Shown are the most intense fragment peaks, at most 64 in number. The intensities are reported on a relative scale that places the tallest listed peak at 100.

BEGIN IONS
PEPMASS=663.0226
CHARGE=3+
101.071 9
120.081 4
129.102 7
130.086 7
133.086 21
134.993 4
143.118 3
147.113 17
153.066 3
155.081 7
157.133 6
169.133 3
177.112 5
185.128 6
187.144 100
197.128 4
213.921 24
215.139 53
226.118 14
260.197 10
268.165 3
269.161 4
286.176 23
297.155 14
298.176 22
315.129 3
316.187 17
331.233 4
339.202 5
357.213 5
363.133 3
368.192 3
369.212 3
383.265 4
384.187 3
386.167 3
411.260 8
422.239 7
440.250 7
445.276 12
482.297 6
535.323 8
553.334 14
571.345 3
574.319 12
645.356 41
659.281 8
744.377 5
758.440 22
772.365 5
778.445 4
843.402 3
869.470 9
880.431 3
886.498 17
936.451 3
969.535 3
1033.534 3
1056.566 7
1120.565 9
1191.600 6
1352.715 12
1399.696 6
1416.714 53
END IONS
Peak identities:
y1 +K	147.113
y2 +L	260.197
y3 +A	331.233
y4 +N	445.276
y5 +E	574.319
y6 +A	645.356
y7 +L	758.440
y8 +Q	886.498
y9 +M[Oxidation]	1033.534
y10 +S	1120.565
y11 +A	1191.600
y14 +PGA	1416.714
y15^2 +A	744.377
b2 +TL	215.139
b3 +T	316.187
b6 +IAA	571.345
y1-H2O	129.102
y1-NH3	130.086
y8-NH3	869.470
y9-CH4SO	969.535
y10-CH4SO	1056.566
y14-CH4SO	1352.715
y14-NH3	1399.696
b2-H2O	197.128
b3-H2O	298.176
b4-H2O	411.260
b5-H2O	482.297
b6-H2O	553.334
b9-H2O	778.445
a2	187.144
PG internal	155.081
IA-CO internal	157.133
IA internal	185.128
APG internal	226.118
TIA-H2O internal	268.165
TIA internal	286.176
AAPG internal	297.155
AEN internal	315.129
TIAA internal	357.213
SM[Oxidation]Q internal	363.133
PGAAS internal	384.187
AENA internal	386.167
imm Q	101.071
Candidates:
* TLTIAAPGAASM[Oxidation]QLAENALK: 0.99
Modified residues: oxidation on M12; Precursor error: +0.2 ppm; Backbone bonds with an ion: 15 of 19; Taxon: Synechocystis sp.; Observed mass: 1986.046 Da

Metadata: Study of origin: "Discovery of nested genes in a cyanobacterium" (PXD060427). The sample is from Synechocystis sp. PCC 6803. The study combined ribosome profiling and deep proteomics to identify nested genes in the cyanobacterium Synechocystis sp. PCC 6803. FLAG-tagged proteins, including nested-gene products and their host-gene products, with sfGFP-FLAG as control, were expressed from a rhamnose-inducible plasmid and subjected to anti-FLAG co-immunoprecipitation in triplicate. High-density culture, rhamnose induction 24 h, bead lysis, DDM solubilisation, anti-FLAG M2 co-IP, FLAG peptide elution; Lys-C/trypsin digestion, StageTip cleanup; EASY-nLC 1200 C18 36 min gradient, Q Exactive HF DDA top7 HCD. Sample conditions: strain: PCC 6803; material: cells; genotype: wild type with plasmid pVZ322S expressing Slr1079-3xFLAG; treatment: bait: Slr1079-3xFLAG; time: 24 h after rhamnose induction; medium: CD medium (high-density cultivation); extract: anti-FLAG co-immunoprecipitation eluate. Cleavage enzyme: trypsin. Measured on Q Exactive HF. Processing: isotope clusters collapsed and converted to charge 1; other peaks left as measured.